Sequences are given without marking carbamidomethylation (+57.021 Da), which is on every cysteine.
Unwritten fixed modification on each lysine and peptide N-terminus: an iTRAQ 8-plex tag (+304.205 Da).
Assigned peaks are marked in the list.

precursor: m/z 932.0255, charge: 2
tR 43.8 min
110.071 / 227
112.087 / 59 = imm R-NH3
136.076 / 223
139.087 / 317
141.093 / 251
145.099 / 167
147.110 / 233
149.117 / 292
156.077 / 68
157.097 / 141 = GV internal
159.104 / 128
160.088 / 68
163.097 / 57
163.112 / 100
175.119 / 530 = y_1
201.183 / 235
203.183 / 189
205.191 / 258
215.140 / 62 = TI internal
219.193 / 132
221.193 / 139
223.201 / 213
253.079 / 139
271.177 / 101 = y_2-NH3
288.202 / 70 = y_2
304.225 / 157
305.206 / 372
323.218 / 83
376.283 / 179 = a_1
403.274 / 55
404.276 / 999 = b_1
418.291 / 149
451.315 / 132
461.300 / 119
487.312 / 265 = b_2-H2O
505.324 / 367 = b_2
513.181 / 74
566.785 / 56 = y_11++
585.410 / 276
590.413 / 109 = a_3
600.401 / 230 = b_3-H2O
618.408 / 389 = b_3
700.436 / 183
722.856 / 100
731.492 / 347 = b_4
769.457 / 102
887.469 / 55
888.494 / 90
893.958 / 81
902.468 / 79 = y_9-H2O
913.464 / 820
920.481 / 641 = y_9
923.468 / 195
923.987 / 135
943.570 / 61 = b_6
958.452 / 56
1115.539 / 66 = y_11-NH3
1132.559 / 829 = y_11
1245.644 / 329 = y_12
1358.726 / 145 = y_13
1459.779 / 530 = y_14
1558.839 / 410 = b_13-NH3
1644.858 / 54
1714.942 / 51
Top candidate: VTILPN[+0.9840]SSNTSGVLR
Probability: 99%
Runners-up: none in contention
Modifications: deamidation on N6; Formula: C73[13C]7H139N22[15N]O27; Calculated monoisotopic mass: 1862.0416 Da; Precursor mass error: -2.8 ppm; Cleavages seen: 7 of 14; From protein: Xanthine dehydrogenase (C7M84_013571, A0A3R7NW33); Taxon: Penaeus vannamei; Measured neutral mass: 1862.036 Da

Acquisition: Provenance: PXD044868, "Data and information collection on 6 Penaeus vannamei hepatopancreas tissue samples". Organism of origin: Penaeus vannamei. Sample conditions: material: hepatopancreas; treatment: white spot syndrome virus infection; time: 12 h post infection. Protein digestion was performed with trypsin. Mass spectrometer: Q Exactive HF.